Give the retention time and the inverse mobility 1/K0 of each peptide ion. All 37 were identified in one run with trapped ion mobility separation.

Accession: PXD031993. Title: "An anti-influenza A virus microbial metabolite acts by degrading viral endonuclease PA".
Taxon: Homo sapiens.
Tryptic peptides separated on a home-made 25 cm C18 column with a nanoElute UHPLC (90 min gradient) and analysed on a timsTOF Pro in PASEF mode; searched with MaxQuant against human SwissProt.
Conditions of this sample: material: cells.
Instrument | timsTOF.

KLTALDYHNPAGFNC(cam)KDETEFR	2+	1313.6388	36.0	1.322
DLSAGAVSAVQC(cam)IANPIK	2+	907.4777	65.9	1.135
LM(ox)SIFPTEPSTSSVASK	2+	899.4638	87.1	1.184
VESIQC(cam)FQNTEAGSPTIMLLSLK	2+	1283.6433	80.2	1.345
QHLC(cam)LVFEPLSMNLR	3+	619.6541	72.0	0.893
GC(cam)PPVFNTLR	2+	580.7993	39.7	0.893
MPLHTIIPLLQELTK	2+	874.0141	82.5	1.133
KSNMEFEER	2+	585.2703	10.4	0.915
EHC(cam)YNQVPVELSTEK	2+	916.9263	29.7	1.094
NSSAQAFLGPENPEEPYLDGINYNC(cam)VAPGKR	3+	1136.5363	61.5	1.132
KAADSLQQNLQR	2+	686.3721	12.5	0.983
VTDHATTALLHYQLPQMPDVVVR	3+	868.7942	65.0	1.025
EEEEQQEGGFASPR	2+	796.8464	15.5	1.019
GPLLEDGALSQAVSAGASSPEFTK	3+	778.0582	63.1	1.042
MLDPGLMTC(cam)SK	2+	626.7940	39.2	0.937
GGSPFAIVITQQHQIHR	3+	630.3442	43.1	0.892
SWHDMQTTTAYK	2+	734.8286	20.2	1.000
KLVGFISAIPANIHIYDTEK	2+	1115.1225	65.1	1.257
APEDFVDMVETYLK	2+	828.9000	88.6	1.085
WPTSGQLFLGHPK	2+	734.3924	47.4	1.076
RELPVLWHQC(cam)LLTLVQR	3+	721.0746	67.1	0.886
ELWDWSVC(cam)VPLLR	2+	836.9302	87.2	1.086
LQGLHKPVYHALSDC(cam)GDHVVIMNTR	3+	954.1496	32.5	1.040
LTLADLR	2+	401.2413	42.4	0.798
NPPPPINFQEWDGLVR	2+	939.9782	75.4	1.139
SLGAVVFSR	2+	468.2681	40.3	0.826
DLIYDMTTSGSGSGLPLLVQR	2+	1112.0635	81.1	1.255
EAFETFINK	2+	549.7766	42.8	0.874
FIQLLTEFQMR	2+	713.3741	78.9	1.008
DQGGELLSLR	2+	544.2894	43.4	0.876
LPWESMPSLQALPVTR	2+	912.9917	77.3	1.119
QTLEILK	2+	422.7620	34.1	0.860
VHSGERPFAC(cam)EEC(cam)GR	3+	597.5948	8.8	0.836
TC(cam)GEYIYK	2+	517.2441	17.3	0.855
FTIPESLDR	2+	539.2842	46.2	0.877
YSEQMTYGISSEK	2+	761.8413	27.6	1.047
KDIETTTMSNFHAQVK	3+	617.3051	25.9	0.901